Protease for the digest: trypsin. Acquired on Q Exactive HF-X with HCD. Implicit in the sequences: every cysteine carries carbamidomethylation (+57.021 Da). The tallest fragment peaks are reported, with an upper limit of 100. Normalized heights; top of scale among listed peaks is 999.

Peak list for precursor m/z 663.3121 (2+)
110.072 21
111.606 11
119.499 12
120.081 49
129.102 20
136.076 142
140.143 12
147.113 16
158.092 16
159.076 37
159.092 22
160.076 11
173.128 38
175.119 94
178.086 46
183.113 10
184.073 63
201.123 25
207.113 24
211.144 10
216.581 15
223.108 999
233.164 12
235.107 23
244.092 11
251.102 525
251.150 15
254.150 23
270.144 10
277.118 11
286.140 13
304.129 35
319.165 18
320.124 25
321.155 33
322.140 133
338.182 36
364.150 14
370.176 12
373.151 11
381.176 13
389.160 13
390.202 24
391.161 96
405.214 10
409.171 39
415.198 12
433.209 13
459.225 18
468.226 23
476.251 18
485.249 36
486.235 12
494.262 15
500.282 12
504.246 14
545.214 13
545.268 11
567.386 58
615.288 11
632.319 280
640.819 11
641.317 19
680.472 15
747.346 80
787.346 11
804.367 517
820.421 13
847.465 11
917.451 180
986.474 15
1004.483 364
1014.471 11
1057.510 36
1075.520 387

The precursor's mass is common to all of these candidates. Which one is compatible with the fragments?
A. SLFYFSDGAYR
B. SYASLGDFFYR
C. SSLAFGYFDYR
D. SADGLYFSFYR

B: SYASLGDFFYR. b and y ions that find a matching peak: 3 for A, 13 for B, 2 for C and 4 for D.

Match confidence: 0.99
Peak assignments: 223.108 is a2+; 251.102 is b2+; 804.367 is y6+; 1075.520 is y9+; 1004.483 is y8+; 632.319 is y4+; 917.451 is y7+; 136.076 is imm Y; 322.140 is b3+; 391.161 is b4-H2O+; 175.119 is y1+; 747.346 is y5+; 120.081 is imm F; 409.171 is b4+; 173.128 is internal SL-CO; 159.076 is internal AS; 338.182 is y2+; 485.249 is y3+; 1057.510 is y9-H2O+; 304.129 is b3-H2O+; 321.155 is y2-NH3+; 201.123 is internal SL; 320.124 is internal GDF; 207.113 is internal YA-CO; 468.226 is y3-NH3+; 235.107 is internal YA; 459.225 is y7++; 158.092 is y1-NH3+; 986.474 is y8-H2O+; 504.246 is b5-H2O+; 433.209 is internal LGDF; 381.176 is a4+; 286.140 is internal LGD; 615.288 is y4-NH3+; 787.346 is y6-NH3+; 183.113 is internal SL-H2O